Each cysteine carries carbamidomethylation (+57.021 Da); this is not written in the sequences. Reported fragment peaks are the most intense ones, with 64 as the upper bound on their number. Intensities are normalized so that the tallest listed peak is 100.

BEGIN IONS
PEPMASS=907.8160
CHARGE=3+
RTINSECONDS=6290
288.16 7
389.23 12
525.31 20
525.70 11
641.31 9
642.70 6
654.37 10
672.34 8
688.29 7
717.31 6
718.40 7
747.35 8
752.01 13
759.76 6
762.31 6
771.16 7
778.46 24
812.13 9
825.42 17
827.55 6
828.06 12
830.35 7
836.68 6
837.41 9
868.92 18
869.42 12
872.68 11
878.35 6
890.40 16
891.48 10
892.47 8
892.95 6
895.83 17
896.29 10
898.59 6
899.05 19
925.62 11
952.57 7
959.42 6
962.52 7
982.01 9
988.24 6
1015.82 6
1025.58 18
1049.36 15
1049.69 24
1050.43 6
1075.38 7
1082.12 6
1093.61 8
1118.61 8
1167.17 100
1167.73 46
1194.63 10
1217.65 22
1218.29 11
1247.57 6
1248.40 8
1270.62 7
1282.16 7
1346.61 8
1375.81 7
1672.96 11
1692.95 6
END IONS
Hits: {"SAETPSVSLLSFRPSLPPVDPAQTPK": 0.99}
Formula: C122H197N31O39
Precursor mass error: -4.5 ppm
Protein: SMP-30/Gluconolactonase/LRE-like region domain-containing protein (AB1Y20_001689, A0AB34K8G5)
Location: 38-63
Cleavage: one end was not made by the enzyme
Ion assignments: 641.31 = y6, 952.57 = y9, 1049.69 = y10, 525.31 = y10(2+), 1346.61 = y13, 752.01 = y14(2+), 825.42 = y15(2+), 868.92 = y16(2+), 982.01 = y18(2+), 1025.58 = y19(2+), 1075.38 = y20(2+), 717.31 = y20(3+), 1118.61 = y21(2+), 1167.17 = y22(2+), 778.46 = y22(3+), 1217.65 = y23(2+), 812.13 = y23(3+), 1282.16 = y24(2+), 288.16 = b3, 389.23 = b4, 672.34 = b7, 872.68 = b9, 1375.81 = b13, 688.29 = b13(2+), 1672.96 = b16, 654.37 = b7-H2O, 828.06 = b16-H2O(2+), 837.41 = y8-H2O or b16(2+)

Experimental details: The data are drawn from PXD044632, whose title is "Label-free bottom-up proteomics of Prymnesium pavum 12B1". Source species: Prymnesium parvum. Conditions of this sample: strain: 12B1; material: lyophilized cell pellet; extract: tryptic peptides (urea/SDS lysate). The enzyme used for digestion was trypsin. Instrument used: Orbitrap Fusion. Fragmentation used: CID. Fragments were measured at unit resolution, so match them within 0.5 m/z.